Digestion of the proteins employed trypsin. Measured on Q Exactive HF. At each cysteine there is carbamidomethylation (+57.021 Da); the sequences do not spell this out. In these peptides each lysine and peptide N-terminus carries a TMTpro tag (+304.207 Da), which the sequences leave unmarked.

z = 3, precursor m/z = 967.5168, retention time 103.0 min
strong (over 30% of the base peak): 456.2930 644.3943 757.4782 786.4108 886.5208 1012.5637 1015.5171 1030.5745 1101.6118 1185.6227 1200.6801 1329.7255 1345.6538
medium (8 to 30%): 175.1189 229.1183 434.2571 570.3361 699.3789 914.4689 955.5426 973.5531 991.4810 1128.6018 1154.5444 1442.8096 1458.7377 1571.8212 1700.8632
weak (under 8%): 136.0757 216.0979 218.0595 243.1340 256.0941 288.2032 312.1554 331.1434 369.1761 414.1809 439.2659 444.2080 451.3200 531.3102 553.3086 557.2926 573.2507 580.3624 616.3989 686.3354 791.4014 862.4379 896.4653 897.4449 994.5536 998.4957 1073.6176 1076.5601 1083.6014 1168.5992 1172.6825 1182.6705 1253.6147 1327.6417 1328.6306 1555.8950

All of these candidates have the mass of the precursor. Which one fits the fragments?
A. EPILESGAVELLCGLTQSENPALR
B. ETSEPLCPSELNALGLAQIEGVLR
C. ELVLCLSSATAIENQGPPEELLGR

Answer: A
Per candidate, the matched b and y ions number 26 for A, 3 for B and 2 for C.

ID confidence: 99%
Matched peaks: 175.1189 = y_1, 288.2032 = y_2, 456.2930 = y_4, 570.3361 = y_5, 699.3789 = y_6, 786.4108 = y_7, 914.4689 = y_8, 1015.5171 = y_9, 1128.6018 = y_10, 1185.6227 = y_11, 1345.6538 = y_12, 1458.7377 = y_13, 1571.8212 = y_14, 1700.8632 = y_15, 434.2571 = b_1, 531.3102 = b_2, 644.3943 = b_3, 757.4782 = b_4, 886.5208 = b_5, 973.5531 = b_6, 1030.5745 = b_7, 1101.6118 = b_8, 1200.6801 = b_9, 1329.7255 = b_10, 1442.8096 = b_11, 1555.8950 = b_12, 439.2659 = y_4-17, 553.3086 = y_5-17, 896.4653 = y_8-18, 897.4449 = y_8-17, 998.4957 = y_9-17, 1168.5992 = y_11-17, 1327.6417 = y_12-18, 1328.6306 = y_12-17, 955.5426 = b_6-18, 1012.5637 = b_7-18, 1083.6014 = b_8-18, 1182.6705 = b_9-18, 616.3989 = a_3, 1073.6176 = a_8, 1172.6825 = a_9, 216.0979 = internal-QS, 218.0595 = internal-CG, 229.1183 = internal-VE, 243.1340 = internal-LE, 331.1434 = internal-LCG